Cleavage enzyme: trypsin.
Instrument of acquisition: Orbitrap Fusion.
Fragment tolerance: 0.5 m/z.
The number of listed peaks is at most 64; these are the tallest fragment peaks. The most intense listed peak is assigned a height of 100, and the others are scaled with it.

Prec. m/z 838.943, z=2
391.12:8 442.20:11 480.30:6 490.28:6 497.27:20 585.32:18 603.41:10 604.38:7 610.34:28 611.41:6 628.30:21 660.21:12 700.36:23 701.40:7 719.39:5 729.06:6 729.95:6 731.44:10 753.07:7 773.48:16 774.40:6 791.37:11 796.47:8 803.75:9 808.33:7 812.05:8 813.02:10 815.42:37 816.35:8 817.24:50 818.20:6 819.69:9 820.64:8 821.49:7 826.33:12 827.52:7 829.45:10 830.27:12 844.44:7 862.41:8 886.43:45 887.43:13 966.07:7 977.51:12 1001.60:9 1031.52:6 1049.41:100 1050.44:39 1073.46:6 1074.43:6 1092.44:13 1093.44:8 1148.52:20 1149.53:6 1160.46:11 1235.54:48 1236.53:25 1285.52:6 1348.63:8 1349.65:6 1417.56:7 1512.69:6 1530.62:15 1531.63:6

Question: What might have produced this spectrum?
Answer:
1. GSALISVYADDPDLLK, probability 99%

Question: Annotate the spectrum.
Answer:
442.20  b5
585.32  y5
610.34  b7-H2O
611.41  b7-H2O M+1
628.30  b7
700.36  y6
701.40  y6 M+1
731.44  y13^2
791.37  b8
815.42  y7
816.35  y7 M+1
844.44  b9-H2O
862.41  b9
886.43  y8
887.43  y8 M+1
977.51  b10
1031.52  y9-H2O
1049.41  y9
1050.44  y9 M+1
1092.44  b11
1093.44  b11 M+1
1148.52  y10
1149.53  y10 M+1
1235.54  y11
1236.53  y11 M+1
1348.63  y12
1349.65  y12 M+1
1417.56  b14
1512.69  b15-H2O
1530.62  b15
1531.63  b15 M+1

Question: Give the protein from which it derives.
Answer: Aminopeptidase (PTZ04_13020, A0ABT5UQI1), residues 93 to 108; number of other genes with the same peptide: 2.

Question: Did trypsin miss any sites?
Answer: Zero missed sites.